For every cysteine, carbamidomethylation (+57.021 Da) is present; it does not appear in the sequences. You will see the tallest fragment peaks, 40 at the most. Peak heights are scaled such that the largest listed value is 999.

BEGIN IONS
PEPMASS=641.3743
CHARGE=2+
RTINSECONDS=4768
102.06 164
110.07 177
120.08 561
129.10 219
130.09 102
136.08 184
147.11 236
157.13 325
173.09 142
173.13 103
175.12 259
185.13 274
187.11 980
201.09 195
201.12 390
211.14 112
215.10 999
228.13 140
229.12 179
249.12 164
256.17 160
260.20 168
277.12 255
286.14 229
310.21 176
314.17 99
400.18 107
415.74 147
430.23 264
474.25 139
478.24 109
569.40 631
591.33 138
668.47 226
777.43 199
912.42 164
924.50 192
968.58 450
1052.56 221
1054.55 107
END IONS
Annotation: {"imm(E)": 102.06, "y1-H2O": 129.10, "y1-NH3": 130.09, "y1": 147.11, "a2": 187.11, "b2": 215.10, "int VVG": 256.17, "y2": 260.20, "int VPL": 310.21, "b3": 314.17, "int VGNE": 400.18, "y5": 569.40, "y6": 668.47, "y9": 968.58}
Shortlist:
  DVVGNEVPLVLK - 99%
Calculated monoisotopic mass: 1280.7340 Da
Mass error: +0.0 ppm
Intensity explained: 47%
Cleavages seen: 6 of 11
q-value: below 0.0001
Source protein: Glycine transporter domain-containing protein (Pden_3616, A1B839)
Residues: 138-149
Species: Paracoccus denitrificans
Precursor neutral mass: 1280.734 Da
Order not shown by the fragments: D1-V2, G4-E6, P8-V10

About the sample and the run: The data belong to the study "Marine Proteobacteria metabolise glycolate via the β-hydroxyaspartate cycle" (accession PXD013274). The biological source of the sample is Paracoccus denitrificans PD1222. Sample details: strain: PD1222; material: cells; time: mid-exponential phase; extract: SDS lysate, tryptic peptides (SP3). Proteins were cut into peptides with trypsin. The mass spectrometer was Q Exactive.